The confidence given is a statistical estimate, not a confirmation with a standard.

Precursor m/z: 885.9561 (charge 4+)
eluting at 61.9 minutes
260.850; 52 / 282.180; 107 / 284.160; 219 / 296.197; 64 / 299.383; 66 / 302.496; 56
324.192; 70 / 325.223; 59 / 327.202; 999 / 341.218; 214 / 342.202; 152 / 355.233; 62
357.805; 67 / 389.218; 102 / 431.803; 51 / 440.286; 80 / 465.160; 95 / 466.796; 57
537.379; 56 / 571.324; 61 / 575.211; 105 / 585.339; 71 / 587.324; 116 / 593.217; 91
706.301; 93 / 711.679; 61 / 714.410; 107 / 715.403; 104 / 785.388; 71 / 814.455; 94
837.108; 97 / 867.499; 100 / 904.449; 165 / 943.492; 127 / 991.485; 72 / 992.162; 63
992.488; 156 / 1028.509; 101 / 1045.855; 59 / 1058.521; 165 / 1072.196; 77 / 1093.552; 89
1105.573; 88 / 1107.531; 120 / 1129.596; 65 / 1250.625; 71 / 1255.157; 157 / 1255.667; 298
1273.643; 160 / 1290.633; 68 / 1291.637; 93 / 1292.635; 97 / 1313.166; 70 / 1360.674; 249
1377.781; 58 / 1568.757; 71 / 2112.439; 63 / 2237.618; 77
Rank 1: [+57.0215]-VAVIQFSDDPKVEFLLNAHSSKDEVQNAVQR (confidence 0.35)
Precursor neutral mass: 3539.795 Da
Identified fragments: int(PKV) (325.223), b3 (327.202), int(VIQ) (341.218), int(IQF) (389.218), b4 (440.286), int(FSDD) (465.160), y5 (587.324), b6 (715.403), y7 (814.455), y22+++ (837.108), y8 (943.492), y9 (1058.521), y28+++ (1072.196), y22++ (1255.157), y22++ isotope (1255.667), y11 (1273.643), y12 (1360.674), y14 (1568.757)

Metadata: This one is from Homo sapiens. The digest was prepared with trypsin. Fragmentation was carried out by HCD.